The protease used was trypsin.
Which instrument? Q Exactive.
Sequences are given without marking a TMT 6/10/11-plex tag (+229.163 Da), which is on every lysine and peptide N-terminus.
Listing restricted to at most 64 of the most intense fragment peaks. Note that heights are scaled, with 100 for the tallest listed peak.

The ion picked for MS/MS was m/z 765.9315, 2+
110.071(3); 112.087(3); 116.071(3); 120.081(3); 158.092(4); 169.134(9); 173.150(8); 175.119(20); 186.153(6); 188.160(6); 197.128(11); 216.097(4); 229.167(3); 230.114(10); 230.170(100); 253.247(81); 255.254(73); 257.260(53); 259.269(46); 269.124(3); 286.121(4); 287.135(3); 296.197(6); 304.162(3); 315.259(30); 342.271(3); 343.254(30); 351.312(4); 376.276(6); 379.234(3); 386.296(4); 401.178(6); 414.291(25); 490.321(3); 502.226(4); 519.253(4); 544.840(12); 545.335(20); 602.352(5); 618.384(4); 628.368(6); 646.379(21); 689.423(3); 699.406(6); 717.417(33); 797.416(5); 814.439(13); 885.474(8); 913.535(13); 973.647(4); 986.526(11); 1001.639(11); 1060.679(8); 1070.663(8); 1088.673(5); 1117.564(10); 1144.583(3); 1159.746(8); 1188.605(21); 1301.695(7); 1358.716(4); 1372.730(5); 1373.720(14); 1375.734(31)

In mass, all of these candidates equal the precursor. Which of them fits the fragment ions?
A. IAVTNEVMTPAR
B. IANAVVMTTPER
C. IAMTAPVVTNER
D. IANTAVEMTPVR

Option C. Tally of matched b and y ions: 5 for A, 6 for B, 14 for C and 5 for D.

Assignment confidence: 99%
Ions assigned: 175.12 (y1 +R); 304.16 (y2 +E); 519.25 (y4 +TN); 814.44 (y7 +PVV); 885.47 (y8 +A); 986.53 (y9 +T); 1117.56 (y10 +M); 1188.61 (y11 +A); 343.25 (b1 +I); 414.29 (b2 +A); 545.34 (b3 +M); 646.38 (b4 +T); 717.42 (b5 +A); 913.54 (b7 +PV); 158.09 (y1-NH3); 287.14 (y2-NH3); 401.18 (y3-NH3); 502.23 (y4-NH3); 797.42 (y7-NH3); 628.37 (b4-H2O); 699.41 (b5-H2O); 315.26 (a1); 386.30 (a2); 618.38 (a4); 689.42 (a5); 296.20 (internal PVV); 112.09 (Imm-R-NH3); 230.17 (tag ion)